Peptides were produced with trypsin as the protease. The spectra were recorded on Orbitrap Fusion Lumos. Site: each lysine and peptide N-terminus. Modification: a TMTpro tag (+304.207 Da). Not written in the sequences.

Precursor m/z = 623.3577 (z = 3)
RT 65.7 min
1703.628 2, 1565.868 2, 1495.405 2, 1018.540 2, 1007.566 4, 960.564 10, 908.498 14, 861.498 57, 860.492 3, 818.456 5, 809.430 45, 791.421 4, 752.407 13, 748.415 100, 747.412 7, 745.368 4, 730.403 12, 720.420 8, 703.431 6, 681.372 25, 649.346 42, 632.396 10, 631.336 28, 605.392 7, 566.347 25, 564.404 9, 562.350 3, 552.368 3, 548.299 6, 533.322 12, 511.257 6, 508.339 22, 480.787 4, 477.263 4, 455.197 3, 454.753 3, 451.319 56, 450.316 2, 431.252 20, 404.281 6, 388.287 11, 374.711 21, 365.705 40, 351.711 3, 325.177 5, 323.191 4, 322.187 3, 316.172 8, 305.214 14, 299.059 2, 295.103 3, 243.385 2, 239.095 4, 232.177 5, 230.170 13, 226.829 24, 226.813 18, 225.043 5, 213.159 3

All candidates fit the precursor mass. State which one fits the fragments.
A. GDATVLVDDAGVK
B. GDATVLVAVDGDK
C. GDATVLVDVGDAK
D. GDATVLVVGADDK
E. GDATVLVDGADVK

D (GDATVLVVGADDK).

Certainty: 99%
Identified fragments: int. VL = 213.159 | intact tag = 305.214 | y1 = 451.319 | y6++ = 454.753 | b2 = 477.263 | b3 = 548.299 | y2 = 566.347 | b4-H2O = 631.336 | b4 = 649.346 | y3 = 681.372 | a5 = 720.420 | b5-H2O = 730.403 | b5 = 748.415 | y4 = 752.407 | y5-H2O = 791.421 | y5 = 809.430 | b6 = 861.498 | y6 = 908.498 | b7 = 960.564 | y7 = 1007.566